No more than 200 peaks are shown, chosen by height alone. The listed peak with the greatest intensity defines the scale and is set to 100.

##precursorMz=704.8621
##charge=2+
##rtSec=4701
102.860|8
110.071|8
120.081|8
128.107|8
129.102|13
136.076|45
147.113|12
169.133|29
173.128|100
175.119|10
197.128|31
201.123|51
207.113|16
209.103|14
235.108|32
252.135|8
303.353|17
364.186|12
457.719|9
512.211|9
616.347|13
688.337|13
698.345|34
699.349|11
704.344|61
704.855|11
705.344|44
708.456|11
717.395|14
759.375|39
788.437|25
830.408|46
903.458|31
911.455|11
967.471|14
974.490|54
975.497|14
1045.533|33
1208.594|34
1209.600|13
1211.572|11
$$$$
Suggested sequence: TVYAADATGPAIMK (0.99)
Formula: C62H101N15O20S | Calculated mass: 1407.7068 Da | Cleavages seen: 8 of 13 | Source protein: Succinate dehydrogenase flavoprotein subunit (NAMH_0814, B9L9B0) | Residues: 124-137 | Measured neutral mass: 1407.710 Da | Stretches of unproven order: T1-V2, G9-M13
Marked peaks: 129.10 is y1-H2O, 136.08 is Y immonium, 147.11 is y1, 173.13 is a2, 201.12 is b2, 207.11 is int YA-CO, 235.11 is int YA, 364.19 is b3, 616.35 is y6, 704.86 is p(2+), 717.40 is y7, 788.44 is y8, 903.46 is y9, 974.49 is y10, 975.50 is y10 13C, 1045.53 is y11, 1208.59 is y12, 1209.60 is y12 13C

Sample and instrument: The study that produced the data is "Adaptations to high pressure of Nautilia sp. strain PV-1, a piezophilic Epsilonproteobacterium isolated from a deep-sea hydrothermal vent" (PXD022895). Sample source (organism): Nautilia sp. PV-1. The study examines how hydrostatic pressure affects protein expression in a piezophilic, thermophilic, chemolithoautotrophic deep-sea vent bacterium. Cells were grown in a high-pressure continuous culture at high pressure (20 MPa) and low pressure, and in low-pressure batch culture, and compared by label-free spectral-counting proteomics with two biological and two technical replicates. The sample: strain: PV-1; material: cells; genome: NZ_CP026530. Proteins were proteolysed with trypsin. The instrument in this experiment was Q Exactive HF.